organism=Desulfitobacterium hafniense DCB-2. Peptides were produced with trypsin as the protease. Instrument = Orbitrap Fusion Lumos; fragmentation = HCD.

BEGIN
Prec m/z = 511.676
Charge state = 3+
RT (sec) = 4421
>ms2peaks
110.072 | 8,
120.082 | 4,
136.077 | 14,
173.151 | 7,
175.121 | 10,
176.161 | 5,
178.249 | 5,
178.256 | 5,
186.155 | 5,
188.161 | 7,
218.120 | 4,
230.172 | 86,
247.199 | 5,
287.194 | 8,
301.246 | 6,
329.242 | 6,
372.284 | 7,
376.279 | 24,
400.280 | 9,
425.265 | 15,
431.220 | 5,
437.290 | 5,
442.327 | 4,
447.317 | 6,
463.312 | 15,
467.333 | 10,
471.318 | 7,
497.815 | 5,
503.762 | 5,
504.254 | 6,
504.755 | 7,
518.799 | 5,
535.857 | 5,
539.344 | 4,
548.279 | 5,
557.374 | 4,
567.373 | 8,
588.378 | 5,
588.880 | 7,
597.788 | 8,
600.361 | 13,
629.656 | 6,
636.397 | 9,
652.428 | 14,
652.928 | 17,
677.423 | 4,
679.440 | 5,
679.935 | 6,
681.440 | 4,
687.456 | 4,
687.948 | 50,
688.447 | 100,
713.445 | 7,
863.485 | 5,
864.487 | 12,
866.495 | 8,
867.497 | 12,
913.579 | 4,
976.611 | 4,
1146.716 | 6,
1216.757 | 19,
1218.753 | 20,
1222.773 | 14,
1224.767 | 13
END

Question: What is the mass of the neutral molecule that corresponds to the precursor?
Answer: Using (m/z − 1.00728) × 3, the mass is 1532.006 Da.

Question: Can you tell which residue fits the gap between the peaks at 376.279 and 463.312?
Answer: The spacing comes out at 87.033. That corresponds to serine (S), residue mass 87.032.

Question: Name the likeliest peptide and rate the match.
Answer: [TMT6plex]-GIAELK[TMT6plex]SK[TMT6plex]
Reliability: 0.99

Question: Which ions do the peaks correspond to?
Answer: 376.279 is y1, 463.312 is y2, 467.333 is y4^2, 567.373 is y6^2, 287.194 is b1, 400.280 is b2, 471.318 is b3, 600.361 is b4, 713.445 is b5, 535.857 is b6^2, 372.284 is a2, 230.172 is intact tag

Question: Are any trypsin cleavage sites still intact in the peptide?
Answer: 1, after K6.